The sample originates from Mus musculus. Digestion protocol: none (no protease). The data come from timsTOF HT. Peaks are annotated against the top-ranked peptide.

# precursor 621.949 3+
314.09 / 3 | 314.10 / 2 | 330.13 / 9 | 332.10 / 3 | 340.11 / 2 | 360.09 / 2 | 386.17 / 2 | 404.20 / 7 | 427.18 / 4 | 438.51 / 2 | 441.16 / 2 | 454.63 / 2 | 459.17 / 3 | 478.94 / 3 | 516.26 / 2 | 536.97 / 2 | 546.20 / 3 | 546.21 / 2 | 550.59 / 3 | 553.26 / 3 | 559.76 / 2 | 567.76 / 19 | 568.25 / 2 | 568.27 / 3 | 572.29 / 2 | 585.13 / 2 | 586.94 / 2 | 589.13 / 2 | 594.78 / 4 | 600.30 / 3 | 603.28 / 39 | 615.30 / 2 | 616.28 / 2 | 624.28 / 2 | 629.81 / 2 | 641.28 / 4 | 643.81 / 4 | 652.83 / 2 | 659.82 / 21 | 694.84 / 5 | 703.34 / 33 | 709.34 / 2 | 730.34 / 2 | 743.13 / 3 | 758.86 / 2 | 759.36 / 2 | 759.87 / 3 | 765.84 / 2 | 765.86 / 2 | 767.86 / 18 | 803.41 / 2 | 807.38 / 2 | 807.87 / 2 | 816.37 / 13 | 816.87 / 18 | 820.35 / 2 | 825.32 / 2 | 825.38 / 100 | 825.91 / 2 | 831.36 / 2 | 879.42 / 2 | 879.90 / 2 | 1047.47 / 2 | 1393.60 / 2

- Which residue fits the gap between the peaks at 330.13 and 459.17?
  Subtraction gives 129.04, which matches the residue mass of glutamate (E) (129.04).

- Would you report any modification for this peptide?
  Nope.

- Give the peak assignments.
  404.20 [y3]; 820.35 [y7]; 567.76 [y10²⁺]; 603.28 [y11²⁺]; 659.82 [y12²⁺]; 703.34 [y13²⁺]; 767.86 [y14²⁺]; 825.38 [y15²⁺]; 330.13 [b3]; 459.17 [b4]; 546.20 [b5]; 730.34 [b7]; 694.84 [y13-NH3²⁺]; 758.86 [y14-H2O²⁺]; 759.36 [y14-NH3²⁺]; 816.37 [y15-H2O²⁺]; 816.87 [y15-NH3²⁺]; 441.16 [b4-H2O]; 641.28 [b6-H2O]; 616.28 [prec-NH3³⁺]

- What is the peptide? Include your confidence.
  DVDESIAGRTTDAEFHT (99%)

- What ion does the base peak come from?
  The peak at m/z 825.38 is y15²⁺: the last 15 residues (DESIAGRTTDAEFHT), charge 2+.

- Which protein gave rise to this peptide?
  Prothrombin (F2, P19221), residues 303 to 319.

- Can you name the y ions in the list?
  y3, y7, y10, y11, y12, y13, y14 and y15.

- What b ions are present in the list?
  b3, b4, b5 and b7.